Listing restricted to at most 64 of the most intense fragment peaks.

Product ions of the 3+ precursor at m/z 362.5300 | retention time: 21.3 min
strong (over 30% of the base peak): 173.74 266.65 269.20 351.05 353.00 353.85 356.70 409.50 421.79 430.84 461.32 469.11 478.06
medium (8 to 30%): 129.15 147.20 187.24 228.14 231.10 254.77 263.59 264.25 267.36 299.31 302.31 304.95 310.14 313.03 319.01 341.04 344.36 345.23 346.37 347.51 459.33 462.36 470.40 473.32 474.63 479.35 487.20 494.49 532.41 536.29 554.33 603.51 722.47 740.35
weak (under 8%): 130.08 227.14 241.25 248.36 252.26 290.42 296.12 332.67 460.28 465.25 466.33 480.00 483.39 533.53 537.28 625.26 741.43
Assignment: MHTIAADAKK (prob. 99%)
Mods: none
Precursor error: -1.6 ppm
Intensity explained: 48%
Cleavages seen: 7 of 9
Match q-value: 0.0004
Observed mass: 1084.568 Da
Labelled peaks:
147.20: y1+
346.37: y3+
173.74: y3++
461.32: y4+
532.41: y5+
266.65: y5++
603.51: y6+
302.31: y6++
409.50: y8++
478.06: y9++
269.20: b2+
483.39: b4+
554.33: b5+
625.26: b6+
740.35: b7+
470.40: b9++
129.15: y1-H2O+
465.25: b4-H2O+
241.25: a2+
356.70: precursor-H2O+++
533.53: y5+ M+1
741.43: b7+ M+1

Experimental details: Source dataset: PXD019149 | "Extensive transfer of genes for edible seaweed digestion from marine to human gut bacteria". Sample species: Bacteroides thetaiotaomicron. Conditions of this sample: strain: 3731. The digestion used trypsin. Setup: LTQ Orbitrap Classic, CID. Fragment m/z values are accurate only to about 0.5.